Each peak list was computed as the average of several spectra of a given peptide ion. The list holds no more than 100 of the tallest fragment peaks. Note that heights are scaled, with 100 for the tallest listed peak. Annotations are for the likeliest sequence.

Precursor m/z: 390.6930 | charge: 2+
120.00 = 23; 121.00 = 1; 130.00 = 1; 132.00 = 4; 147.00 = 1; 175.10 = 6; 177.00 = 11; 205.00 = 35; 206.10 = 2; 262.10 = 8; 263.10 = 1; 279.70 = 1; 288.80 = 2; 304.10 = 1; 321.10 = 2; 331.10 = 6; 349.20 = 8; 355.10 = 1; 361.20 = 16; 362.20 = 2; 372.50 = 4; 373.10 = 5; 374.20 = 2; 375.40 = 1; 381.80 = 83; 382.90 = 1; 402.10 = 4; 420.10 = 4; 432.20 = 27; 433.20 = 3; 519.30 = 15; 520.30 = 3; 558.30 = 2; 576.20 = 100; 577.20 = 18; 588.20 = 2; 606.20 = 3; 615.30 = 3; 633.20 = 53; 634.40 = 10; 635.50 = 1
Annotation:
175.10,y1
361.20,y2
432.20,y3
519.30,y4
576.20,y5
633.20,y6
205.00,b2
262.10,b3
349.20,b4
420.10,b5
606.20,b6
558.30,y5-18
615.30,y6-18
331.10,b4-18
402.10,b5-18
588.20,b6-18
177.00,a2
381.80,precursor-18^2
362.20,y2 isotope
433.20,y3 isotope
520.30,y4 isotope
577.20,y5 isotope
Hits:
* FGGSAWR - near certain
Modifications: none
Calculated mass: 779.3715 Da
Intensity explained: 86%
Bonds covered: 6 of 6

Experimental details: Sample organism: Escherichia coli. The spectra were recorded with CID fragmentation. The fragment scans are low resolution (about ±0.5 m/z).